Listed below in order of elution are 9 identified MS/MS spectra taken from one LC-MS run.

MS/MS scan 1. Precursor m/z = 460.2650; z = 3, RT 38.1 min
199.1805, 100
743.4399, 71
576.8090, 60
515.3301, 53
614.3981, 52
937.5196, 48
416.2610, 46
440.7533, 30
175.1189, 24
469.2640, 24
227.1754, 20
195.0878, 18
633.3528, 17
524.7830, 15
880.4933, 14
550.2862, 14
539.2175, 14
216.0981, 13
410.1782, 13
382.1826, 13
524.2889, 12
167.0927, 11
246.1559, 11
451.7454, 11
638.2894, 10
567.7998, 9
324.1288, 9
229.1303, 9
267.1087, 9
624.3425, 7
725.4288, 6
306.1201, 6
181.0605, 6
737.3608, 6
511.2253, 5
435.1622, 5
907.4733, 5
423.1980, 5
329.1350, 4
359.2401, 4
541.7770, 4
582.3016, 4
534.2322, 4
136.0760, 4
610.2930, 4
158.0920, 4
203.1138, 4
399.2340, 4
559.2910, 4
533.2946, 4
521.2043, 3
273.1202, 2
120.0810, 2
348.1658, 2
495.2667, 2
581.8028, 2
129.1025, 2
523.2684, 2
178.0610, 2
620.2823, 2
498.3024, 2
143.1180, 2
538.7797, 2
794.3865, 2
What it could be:
1. LLSQGHEVVGIAR 99%
Explained intensity: 83%; Precursor neutral mass: 1377.773 Da; Order not shown by the fragments: none
Fragment assignments:
199.1805, 100 [a2]
743.4399, 71 [y7]
576.8090, 60 [y11++]
515.3301, 53 [y5]
614.3981, 52 [y6]
937.5196, 48 [y9]
416.2610, 46 [y4]
440.7533, 30 [y8++]
175.1189, 24 [y1]
469.2640, 24 [y9++]
227.1754, 20 [b2]
195.0878, 18 [internal GH]
633.3528, 17 [y12++]
524.7830, 15 [y10-NH3++]
880.4933, 14 [y8]
550.2862, 14 [unassigned]
539.2175, 14 [unassigned]
216.0981, 13 [internal SQ]
410.1782, 13 [internal SQGH]
382.1826, 13 [unassigned]
524.2889, 12 [y10-H2O++]
167.0927, 11 [internal GH-CO]
246.1559, 11 [y2]
451.7454, 11 [unassigned]
638.2894, 10 [unassigned]
567.7998, 9 [y11-H2O++]
324.1288, 9 [internal GHE]
229.1303, 9 [y2-NH3]
267.1087, 9 [internal HE]
624.3425, 7 [y12-H2O++]
725.4288, 6 [y7-H2O]
306.1201, 6 [internal GHE-H2O]
181.0605, 6 [unassigned]
737.3608, 6 [unassigned]
511.2253, 5 [unassigned]
435.1622, 5 [unassigned]
907.4733, 5 [unassigned]
423.1980, 5 [internal GHEV]
329.1350, 4 [unassigned]
359.2401, 4 [y3]
541.7770, 4 [unassigned]
582.3016, 4 [unassigned]
534.2322, 4 [unassigned]
136.0760, 4 [unassigned]
610.2930, 4 [unassigned]
158.0920, 4 [y1-NH3]
203.1138, 4 [unassigned]
399.2340, 4 [y4-NH3]
559.2910, 4 [unassigned]
533.2946, 4 [y10++]
521.2043, 3 [unassigned]
273.1202, 2 [internal SQG]
120.0810, 2 [unassigned]
348.1658, 2 [unassigned]
495.2667, 2 [unassigned]
581.8028, 2 [unassigned]
129.1025, 2 [unassigned]
523.2684, 2 [unassigned]
178.0610, 2 [unassigned]
620.2823, 2 [unassigned]
498.3024, 2 [y5-NH3]
143.1180, 2 [unassigned]
538.7797, 2 [unassigned]
794.3865, 2 [unassigned]

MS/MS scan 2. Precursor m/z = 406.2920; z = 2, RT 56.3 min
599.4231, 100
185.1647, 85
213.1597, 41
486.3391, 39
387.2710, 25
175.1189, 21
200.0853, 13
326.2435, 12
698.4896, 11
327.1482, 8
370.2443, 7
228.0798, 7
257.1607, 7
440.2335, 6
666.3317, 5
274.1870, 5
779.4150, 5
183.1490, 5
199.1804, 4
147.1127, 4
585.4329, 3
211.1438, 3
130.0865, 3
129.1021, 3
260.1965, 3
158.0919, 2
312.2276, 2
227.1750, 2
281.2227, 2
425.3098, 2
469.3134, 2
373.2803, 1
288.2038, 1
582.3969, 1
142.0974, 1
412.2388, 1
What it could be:
1. LVIVLVR 99%
Explained intensity: 82%; Precursor neutral mass: 810.569 Da; Order not shown by the fragments: none
Fragment assignments:
599.4231, 100 [y5]
185.1647, 85 [a2]
213.1597, 41 [b2]
486.3391, 39 [y4]
387.2710, 25 [y3]
175.1189, 21 [y1]
200.0853, 13 [unassigned]
326.2435, 12 [b3]
698.4896, 11 [y6]
327.1482, 8 [unassigned]
370.2443, 7 [y3-NH3]
228.0798, 7 [unassigned]
257.1607, 7 [y2-NH3]
440.2335, 6 [unassigned]
666.3317, 5 [unassigned]
274.1870, 5 [y2]
779.4150, 5 [unassigned]
183.1490, 5 [unassigned]
199.1804, 4 [unassigned]
147.1127, 4 [unassigned]
585.4329, 3 [unassigned]
211.1438, 3 [unassigned]
130.0865, 3 [unassigned]
129.1021, 3 [unassigned]
260.1965, 3 [unassigned]
158.0919, 2 [y1-NH3]
312.2276, 2 [internal VIV]
227.1750, 2 [unassigned]
281.2227, 2 [unassigned]
425.3098, 2 [b4]
469.3134, 2 [y4-NH3]
373.2803, 1 [unassigned]
288.2038, 1 [unassigned]
582.3969, 1 [y5-NH3]
142.0974, 1 [unassigned]
412.2388, 1 [unassigned]

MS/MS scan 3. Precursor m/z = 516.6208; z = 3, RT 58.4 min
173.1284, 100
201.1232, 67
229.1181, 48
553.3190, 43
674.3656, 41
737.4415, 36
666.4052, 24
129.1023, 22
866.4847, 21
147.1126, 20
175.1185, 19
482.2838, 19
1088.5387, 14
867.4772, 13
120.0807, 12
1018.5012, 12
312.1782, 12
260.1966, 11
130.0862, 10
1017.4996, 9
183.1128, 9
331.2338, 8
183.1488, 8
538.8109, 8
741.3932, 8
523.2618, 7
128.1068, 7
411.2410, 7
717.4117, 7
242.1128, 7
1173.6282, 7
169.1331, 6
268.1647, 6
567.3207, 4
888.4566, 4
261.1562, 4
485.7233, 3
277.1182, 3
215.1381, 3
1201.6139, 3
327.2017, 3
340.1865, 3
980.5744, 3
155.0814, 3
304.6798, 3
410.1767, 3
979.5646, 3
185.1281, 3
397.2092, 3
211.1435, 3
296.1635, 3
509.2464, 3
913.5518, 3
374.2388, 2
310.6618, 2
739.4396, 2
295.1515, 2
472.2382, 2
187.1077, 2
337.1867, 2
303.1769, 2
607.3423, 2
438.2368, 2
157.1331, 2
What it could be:
1. VEVSGPLEAIAAVHR 99%
Explained intensity: 51%; Precursor neutral mass: 1546.841 Da; Order not shown by the fragments: V1-E2, V3-S4
Fragment assignments:
173.1284, 100 [unassigned]
201.1232, 67 [a2]
229.1181, 48 [b2]
553.3190, 43 [y5]
674.3656, 41 [unassigned]
737.4415, 36 [y7]
666.4052, 24 [y6]
129.1023, 22 [unassigned]
866.4847, 21 [y8]
147.1126, 20 [unassigned]
175.1185, 19 [y1]
482.2838, 19 [y4]
1088.5387, 14 [unassigned]
867.4772, 13 [y8 isotope]
120.0807, 12 [unassigned]
1018.5012, 12 [unassigned]
312.1782, 12 [y2]
260.1966, 11 [unassigned]
130.0862, 10 [unassigned]
1017.4996, 9 [unassigned]
183.1128, 9 [unassigned]
331.2338, 8 [unassigned]
183.1488, 8 [internal PL-CO]
538.8109, 8 [y10++]
741.3932, 8 [unassigned]
523.2618, 7 [unassigned]
128.1068, 7 [unassigned]
411.2410, 7 [y3]
717.4117, 7 [unassigned]
242.1128, 7 [internal SGP]
1173.6282, 7 [unassigned]
169.1331, 6 [unassigned]
268.1647, 6 [internal GPL]
567.3207, 4 [y11++]
888.4566, 4 [unassigned]
261.1562, 4 [unassigned]
485.7233, 3 [unassigned]
277.1182, 3 [unassigned]
215.1381, 3 [unassigned]
1201.6139, 3 [unassigned]
327.2017, 3 [internal AIAA]
340.1865, 3 [internal PLE]
980.5744, 3 [y9 isotope]
155.0814, 3 [internal GP]
304.6798, 3 [unassigned]
410.1767, 3 [unassigned]
979.5646, 3 [y9]
185.1281, 3 [internal AI]
397.2092, 3 [b4-H2O]
211.1435, 3 [internal PL]
296.1635, 3 [unassigned]
509.2464, 3 [unassigned]
913.5518, 3 [unassigned]
374.2388, 2 [unassigned]
310.6618, 2 [unassigned]
739.4396, 2 [unassigned]
295.1515, 2 [y2-NH3]
472.2382, 2 [b5]
187.1077, 2 [internal VS]
337.1867, 2 [unassigned]
303.1769, 2 [unassigned]
607.3423, 2 [unassigned]
438.2368, 2 [unassigned]
157.1331, 2 [internal AI-CO]

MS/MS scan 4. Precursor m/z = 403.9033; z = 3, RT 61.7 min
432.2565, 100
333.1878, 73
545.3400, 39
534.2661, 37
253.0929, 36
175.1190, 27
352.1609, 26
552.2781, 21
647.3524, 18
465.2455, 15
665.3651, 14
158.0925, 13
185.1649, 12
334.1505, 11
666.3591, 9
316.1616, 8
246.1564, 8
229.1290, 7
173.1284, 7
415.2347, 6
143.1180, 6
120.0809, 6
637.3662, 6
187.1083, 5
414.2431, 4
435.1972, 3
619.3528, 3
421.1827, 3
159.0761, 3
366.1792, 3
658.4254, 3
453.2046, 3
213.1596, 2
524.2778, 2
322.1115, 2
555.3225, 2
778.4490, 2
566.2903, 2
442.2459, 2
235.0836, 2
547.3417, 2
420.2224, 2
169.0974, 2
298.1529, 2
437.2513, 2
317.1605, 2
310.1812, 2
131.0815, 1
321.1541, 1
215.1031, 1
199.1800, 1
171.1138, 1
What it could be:
1. HDVLSLLVSAR 99%
Explained intensity: 91%; Precursor neutral mass: 1208.688 Da; Order not shown by the fragments: H1-D2
Fragment assignments:
432.2565, 100 [y4]
333.1878, 73 [y3]
545.3400, 39 [y5]
534.2661, 37 [b5-H2O]
253.0929, 36 [b2]
175.1190, 27 [y1]
352.1609, 26 [b3]
552.2781, 21 [b5]
647.3524, 18 [b6-H2O]
465.2455, 15 [b4]
665.3651, 14 [b6]
158.0925, 13 [y1-NH3]
185.1649, 12 [internal VL-CO]
334.1505, 11 [b3-H2O]
666.3591, 9 [b6 isotope]
316.1616, 8 [y3-NH3]
246.1564, 8 [y2]
229.1290, 7 [y2-NH3]
173.1284, 7 [unassigned]
415.2347, 6 [y4-NH3]
143.1180, 6 [unassigned]
120.0809, 6 [unassigned]
637.3662, 6 [a6]
187.1083, 5 [internal VS]
414.2431, 4 [y4-H2O]
435.1972, 3 [unassigned]
619.3528, 3 [unassigned]
421.1827, 3 [unassigned]
159.0761, 3 [internal SA]
366.1792, 3 [unassigned]
658.4254, 3 [y6]
453.2046, 3 [unassigned]
213.1596, 2 [internal VL]
524.2778, 2 [a5]
322.1115, 2 [unassigned]
555.3225, 2 [unassigned]
778.4490, 2 [b7]
566.2903, 2 [unassigned]
442.2459, 2 [unassigned]
235.0836, 2 [b2-H2O]
547.3417, 2 [unassigned]
420.2224, 2 [unassigned]
169.0974, 2 [internal VS-H2O]
298.1529, 2 [unassigned]
437.2513, 2 [a4]
317.1605, 2 [y3-NH3 isotope]
310.1812, 2 [unassigned]
131.0815, 1 [internal SA-CO]
321.1541, 1 [unassigned]
215.1031, 1 [internal DV]
199.1800, 1 [unassigned]
171.1138, 1 [unassigned]

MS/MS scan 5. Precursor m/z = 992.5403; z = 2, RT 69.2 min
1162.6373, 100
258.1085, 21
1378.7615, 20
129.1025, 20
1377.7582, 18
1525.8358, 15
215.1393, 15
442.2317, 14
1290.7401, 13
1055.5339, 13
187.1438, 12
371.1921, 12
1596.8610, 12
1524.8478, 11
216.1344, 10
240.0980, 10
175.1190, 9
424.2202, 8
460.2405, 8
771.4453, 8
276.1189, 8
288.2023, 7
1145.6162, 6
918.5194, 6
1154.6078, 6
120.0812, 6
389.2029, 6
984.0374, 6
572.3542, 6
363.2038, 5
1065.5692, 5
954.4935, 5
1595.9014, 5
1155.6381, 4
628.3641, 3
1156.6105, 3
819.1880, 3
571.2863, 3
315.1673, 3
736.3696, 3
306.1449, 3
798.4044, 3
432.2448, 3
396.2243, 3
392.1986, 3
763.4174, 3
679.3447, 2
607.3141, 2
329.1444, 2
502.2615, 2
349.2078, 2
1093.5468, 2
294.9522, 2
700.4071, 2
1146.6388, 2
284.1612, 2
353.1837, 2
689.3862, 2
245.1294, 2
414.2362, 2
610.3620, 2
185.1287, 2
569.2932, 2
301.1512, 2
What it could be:
1. SSTLAFSKPFFAQGLLNR 99%
Explained intensity: 73%; Precursor neutral mass: 1983.066 Da; Order not shown by the fragments: S1-T3, G14-N17
Fragment assignments:
1162.6373, 100 [y10]
258.1085, 21 [b3-H2O]
1378.7615, 20 [y12 isotope]
129.1025, 20 [unassigned]
1377.7582, 18 [y12]
1525.8358, 15 [y13 isotope]
215.1393, 15 [internal TL]
442.2317, 14 [b5-H2O]
1290.7401, 13 [y11]
1055.5339, 13 [unassigned]
187.1438, 12 [internal TL-CO]
371.1921, 12 [b4-H2O]
1596.8610, 12 [unassigned]
1524.8478, 11 [y13]
216.1344, 10 [internal SK]
240.0980, 10 [unassigned]
175.1190, 9 [y1]
424.2202, 8 [unassigned]
460.2405, 8 [b5]
771.4453, 8 [y7]
276.1189, 8 [b3]
288.2023, 7 [unassigned]
1145.6162, 6 [y10-NH3]
918.5194, 6 [y8]
1154.6078, 6 [unassigned]
120.0812, 6 [imm. F]
389.2029, 6 [b4]
984.0374, 6 [prec-NH3++]
572.3542, 6 [y5]
363.2038, 5 [internal FSK]
1065.5692, 5 [y9]
954.4935, 5 [unassigned]
1595.9014, 5 [y14]
1155.6381, 4 [unassigned]
628.3641, 3 [unassigned]
1156.6105, 3 [unassigned]
819.1880, 3 [unassigned]
571.2863, 3 [unassigned]
315.1673, 3 [unassigned]
736.3696, 3 [unassigned]
306.1449, 3 [internal AFS]
798.4044, 3 [unassigned]
432.2448, 3 [a5]
396.2243, 3 [unassigned]
392.1986, 3 [internal PFF]
763.4174, 3 [unassigned]
679.3447, 2 [unassigned]
607.3141, 2 [b6]
329.1444, 2 [unassigned]
502.2615, 2 [unassigned]
349.2078, 2 [unassigned]
1093.5468, 2 [unassigned]
294.9522, 2 [unassigned]
700.4071, 2 [y6]
1146.6388, 2 [y10-NH3 isotope]
284.1612, 2 [unassigned]
353.1837, 2 [unassigned]
689.3862, 2 [y12++]
245.1294, 2 [internal PF]
414.2362, 2 [unassigned]
610.3620, 2 [unassigned]
185.1287, 2 [internal LA]
569.2932, 2 [unassigned]
301.1512, 2 [unassigned]

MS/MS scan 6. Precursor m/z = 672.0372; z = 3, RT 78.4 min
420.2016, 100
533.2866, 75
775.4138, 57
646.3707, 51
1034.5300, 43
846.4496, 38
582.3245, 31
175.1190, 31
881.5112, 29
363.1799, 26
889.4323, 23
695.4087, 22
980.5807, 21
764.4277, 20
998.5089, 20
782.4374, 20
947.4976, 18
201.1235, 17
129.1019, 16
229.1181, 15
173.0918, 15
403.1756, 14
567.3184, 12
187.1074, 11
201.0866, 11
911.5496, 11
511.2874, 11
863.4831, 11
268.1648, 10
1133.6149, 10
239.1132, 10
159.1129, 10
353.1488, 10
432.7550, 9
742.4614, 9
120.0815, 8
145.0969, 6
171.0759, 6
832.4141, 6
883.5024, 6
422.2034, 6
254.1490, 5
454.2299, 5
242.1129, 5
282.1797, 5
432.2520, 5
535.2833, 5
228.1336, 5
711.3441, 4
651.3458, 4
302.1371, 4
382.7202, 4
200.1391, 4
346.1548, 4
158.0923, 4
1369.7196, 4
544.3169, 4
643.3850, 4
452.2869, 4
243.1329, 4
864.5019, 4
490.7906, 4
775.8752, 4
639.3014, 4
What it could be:
1. KDGPLAISVVSTAELIGGMR 99%
Explained intensity: 75%; Precursor neutral mass: 2013.090 Da; Order not shown by the fragments: K1-L5, G18-M19
Fragment assignments:
420.2016, 100 [y4]
533.2866, 75 [y5]
775.4138, 57 [y7]
646.3707, 51 [y6]
1034.5300, 43 [y10]
846.4496, 38 [y8]
582.3245, 31 [b6]
175.1190, 31 [y1]
881.5112, 29 [b9]
363.1799, 26 [y3]
889.4323, 23 [unassigned]
695.4087, 22 [b7]
980.5807, 21 [b10]
764.4277, 20 [b8-H2O]
998.5089, 20 [unassigned]
782.4374, 20 [b8]
947.4976, 18 [y9]
201.1235, 17 [internal IS]
129.1019, 16 [unassigned]
229.1181, 15 [unassigned]
173.0918, 15 [internal TA]
403.1756, 14 [y4-NH3]
567.3184, 12 [unassigned]
187.1074, 11 [internal SV]
201.0866, 11 [internal AE]
911.5496, 11 [unassigned]
511.2874, 11 [b5]
863.4831, 11 [unassigned]
268.1648, 10 [internal GPL]
1133.6149, 10 [unassigned]
239.1132, 10 [unassigned]
159.1129, 10 [internal SV-CO]
353.1488, 10 [unassigned]
432.7550, 9 [unassigned]
742.4614, 9 [unassigned]
120.0815, 8 [unassigned]
145.0969, 6 [internal TA-CO]
171.0759, 6 [unassigned]
832.4141, 6 [unassigned]
883.5024, 6 [unassigned]
422.2034, 6 [unassigned]
254.1490, 5 [unassigned]
454.2299, 5 [unassigned]
242.1129, 5 [unassigned]
282.1797, 5 [internal PLA]
432.2520, 5 [b9-H2O++]
535.2833, 5 [unassigned]
228.1336, 5 [internal IGG]
711.3441, 4 [unassigned]
651.3458, 4 [y13-H2O++]
302.1371, 4 [internal TAE]
382.7202, 4 [b8-H2O++]
200.1391, 4 [unassigned]
346.1548, 4 [y3-NH3]
158.0923, 4 [y1-NH3]
1369.7196, 4 [unassigned]
544.3169, 4 [unassigned]
643.3850, 4 [unassigned]
452.2869, 4 [unassigned]
243.1329, 4 [internal EL]
864.5019, 4 [unassigned]
490.7906, 4 [b10++]
775.8752, 4 [unassigned]
639.3014, 4 [unassigned]

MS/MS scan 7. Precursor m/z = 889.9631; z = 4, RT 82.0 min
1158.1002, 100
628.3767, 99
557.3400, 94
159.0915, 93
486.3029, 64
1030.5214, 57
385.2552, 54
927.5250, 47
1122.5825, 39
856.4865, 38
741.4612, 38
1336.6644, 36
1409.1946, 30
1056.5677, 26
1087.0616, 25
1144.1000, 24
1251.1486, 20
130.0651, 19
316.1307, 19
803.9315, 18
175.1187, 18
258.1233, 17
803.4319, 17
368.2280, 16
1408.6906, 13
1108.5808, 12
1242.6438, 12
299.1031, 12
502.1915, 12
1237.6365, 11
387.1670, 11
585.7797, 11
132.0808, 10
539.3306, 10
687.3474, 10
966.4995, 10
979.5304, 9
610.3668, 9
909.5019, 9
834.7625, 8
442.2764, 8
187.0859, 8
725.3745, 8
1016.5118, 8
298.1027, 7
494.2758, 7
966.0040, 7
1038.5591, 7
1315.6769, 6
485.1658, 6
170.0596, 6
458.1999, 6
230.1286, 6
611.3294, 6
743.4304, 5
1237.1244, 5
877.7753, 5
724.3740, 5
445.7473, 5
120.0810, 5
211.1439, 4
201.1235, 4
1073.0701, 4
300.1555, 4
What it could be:
1. VLRPGGYFPYADLRPNNEIAAWEADLAATPLR 99%
Explained intensity: 84%; Precursor neutral mass: 3555.823 Da; Order not shown by the fragments: V1-F8, Y10-A11, P15-N17, P30-L31
Fragment assignments:
1158.1002, 100 [b21++]
628.3767, 99 [y6]
557.3400, 94 [y5]
159.0915, 93 [imm. W]
486.3029, 64 [y4]
1030.5214, 57 [b18++]
385.2552, 54 [y3]
927.5250, 47 [y9]
1122.5825, 39 [b20++]
856.4865, 38 [y8]
741.4612, 38 [y7]
1336.6644, 36 [b12]
1409.1946, 30 [b25++ isotope]
1056.5677, 26 [y10]
1087.0616, 25 [b19++]
1144.1000, 24 [unassigned]
1251.1486, 20 [b22++]
130.0651, 19 [unassigned]
316.1307, 19 [internal WE]
803.9315, 18 [b14++ isotope]
175.1187, 18 [y1]
258.1233, 17 [internal AW]
803.4319, 17 [b14++]
368.2280, 16 [y3-NH3]
1408.6906, 13 [b25++]
1108.5808, 12 [unassigned]
1242.6438, 12 [y11]
299.1031, 12 [unassigned]
502.1915, 12 [internal WEAD]
1237.6365, 11 [unassigned]
387.1670, 11 [internal AWE]
585.7797, 11 [unassigned]
132.0808, 10 [unassigned]
539.3306, 10 [y5-H2O]
687.3474, 10 [b18+++]
966.4995, 10 [b17++ isotope]
979.5304, 9 [unassigned]
610.3668, 9 [y6-H2O]
909.5019, 9 [unassigned]
834.7625, 8 [unassigned]
442.2764, 8 [unassigned]
187.0859, 8 [unassigned]
725.3745, 8 [b13++]
1016.5118, 8 [unassigned]
298.1027, 7 [unassigned]
494.2758, 7 [b9++]
966.0040, 7 [b17++]
1038.5591, 7 [y10-H2O]
1315.6769, 6 [unassigned]
485.1658, 6 [unassigned]
170.0596, 6 [unassigned]
458.1999, 6 [internal AAWE]
230.1286, 6 [internal AW-CO]
611.3294, 6 [b11++]
743.4304, 5 [unassigned]
1237.1244, 5 [unassigned]
877.7753, 5 [unassigned]
724.3740, 5 [unassigned]
445.7473, 5 [b8++]
120.0810, 5 [imm. F]
211.1439, 4 [internal PL]
201.1235, 4 [unassigned]
1073.0701, 4 [unassigned]
300.1555, 4 [internal ADL]

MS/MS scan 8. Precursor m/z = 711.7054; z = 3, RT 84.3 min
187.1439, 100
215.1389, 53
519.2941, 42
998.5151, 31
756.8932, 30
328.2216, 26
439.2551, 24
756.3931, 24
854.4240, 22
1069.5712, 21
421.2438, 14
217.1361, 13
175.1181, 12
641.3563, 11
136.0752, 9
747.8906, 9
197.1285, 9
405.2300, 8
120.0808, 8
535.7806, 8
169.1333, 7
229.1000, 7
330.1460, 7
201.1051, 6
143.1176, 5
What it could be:
1. TILMYPMTLASQAAHVVMR 90%
Explained intensity: 72%; Precursor neutral mass: 2132.094 Da; Order not shown by the fragments: T1-I2, M4-Y5, P6-L9, S11-A14, H15-V16, V17-M18
Fragment assignments:
187.1439, 100 [a2]
215.1389, 53 [b2]
519.2941, 42 [unassigned]
998.5151, 31 [y9]
756.8932, 30 [y14++ isotope]
328.2216, 26 [b3]
439.2551, 24 [unassigned]
756.3931, 24 [y14++]
854.4240, 22 [unassigned]
1069.5712, 21 [y10]
421.2438, 14 [unassigned]
217.1361, 13 [unassigned]
175.1181, 12 [y1]
641.3563, 11 [y5]
136.0752, 9 [imm. Y]
747.8906, 9 [y14-NH3++]
197.1285, 9 [b2-H2O]
405.2300, 8 [y3]
120.0808, 8 [unassigned]
535.7806, 8 [unassigned]
169.1333, 7 [unassigned]
229.1000, 7 [internal PM]
330.1460, 7 [internal PMT]
201.1051, 6 [internal PM-CO]
143.1176, 5 [unassigned]

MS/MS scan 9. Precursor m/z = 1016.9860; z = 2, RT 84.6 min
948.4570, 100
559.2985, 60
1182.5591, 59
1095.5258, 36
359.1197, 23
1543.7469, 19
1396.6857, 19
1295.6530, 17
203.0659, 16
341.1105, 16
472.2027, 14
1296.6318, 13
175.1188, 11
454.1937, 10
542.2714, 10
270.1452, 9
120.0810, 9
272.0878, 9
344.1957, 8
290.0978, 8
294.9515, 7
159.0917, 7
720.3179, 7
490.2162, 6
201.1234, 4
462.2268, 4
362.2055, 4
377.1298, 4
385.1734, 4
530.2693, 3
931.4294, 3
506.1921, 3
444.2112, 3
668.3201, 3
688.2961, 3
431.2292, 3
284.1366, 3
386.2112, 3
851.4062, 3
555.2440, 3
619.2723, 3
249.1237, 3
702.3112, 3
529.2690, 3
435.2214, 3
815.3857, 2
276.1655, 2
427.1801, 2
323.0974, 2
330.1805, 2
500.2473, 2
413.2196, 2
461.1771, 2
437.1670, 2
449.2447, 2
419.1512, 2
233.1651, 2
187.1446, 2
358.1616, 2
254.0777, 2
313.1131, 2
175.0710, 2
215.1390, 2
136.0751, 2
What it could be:
1. SDSSIFTLSFPYEPWTR 99%
Explained intensity: 77%; Precursor neutral mass: 2031.957 Da; Order not shown by the fragments: S1-D2, T7-L8, Y12-E13, P14-W15
Fragment assignments:
948.4570, 100 [y7]
559.2985, 60 [y4]
1182.5591, 59 [b11]
1095.5258, 36 [y8]
359.1197, 23 [b4-H2O]
1543.7469, 19 [y12]
1396.6857, 19 [y11]
1295.6530, 17 [unassigned]
203.0659, 16 [b2]
341.1105, 16 [unassigned]
472.2027, 14 [b5-H2O]
1296.6318, 13 [unassigned]
175.1188, 11 [y1]
454.1937, 10 [unassigned]
542.2714, 10 [y4-NH3]
270.1452, 9 [unassigned]
120.0810, 9 [imm. F]
272.0878, 9 [b3-H2O]
344.1957, 8 [internal IFT-H2O]
290.0978, 8 [b3]
294.9515, 7 [unassigned]
159.0917, 7 [imm. W]
720.3179, 7 [b7-H2O]
490.2162, 6 [b5]
201.1234, 4 [internal SI]
462.2268, 4 [unassigned]
362.2055, 4 [internal IFT]
377.1298, 4 [b4]
385.1734, 4 [unassigned]
530.2693, 3 [unassigned]
931.4294, 3 [y7-NH3]
506.1921, 3 [unassigned]
444.2112, 3 [unassigned]
668.3201, 3 [unassigned]
688.2961, 3 [unassigned]
431.2292, 3 [unassigned]
284.1366, 3 [internal PW]
386.2112, 3 [unassigned]
851.4062, 3 [b8]
555.2440, 3 [unassigned]
619.2723, 3 [b6-H2O]
249.1237, 3 [internal FT]
702.3112, 3 [unassigned]
529.2690, 3 [unassigned]
435.2214, 3 [internal SSIF]
815.3857, 2 [unassigned]
276.1655, 2 [y2]
427.1801, 2 [unassigned]
323.0974, 2 [unassigned]
330.1805, 2 [unassigned]
500.2473, 2 [unassigned]
413.2196, 2 [unassigned]
461.1771, 2 [unassigned]
437.1670, 2 [unassigned]
449.2447, 2 [internal SIFT]
419.1512, 2 [unassigned]
233.1651, 2 [unassigned]
187.1446, 2 [internal TL-CO]
358.1616, 2 [unassigned]
254.0777, 2 [unassigned]
313.1131, 2 [unassigned]
175.0710, 2 [a2]
215.1390, 2 [internal TL]
136.0751, 2 [imm. Y]

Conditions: In terms of species, the sample is from Mycobacterium tuberculosis TBR27. Experimental condition: material: inner membrane domain fraction; medium: Middlebrook 7H9 with OADC. Proteins were cut into peptides with trypsin. These spectra were measured on Q Exactive.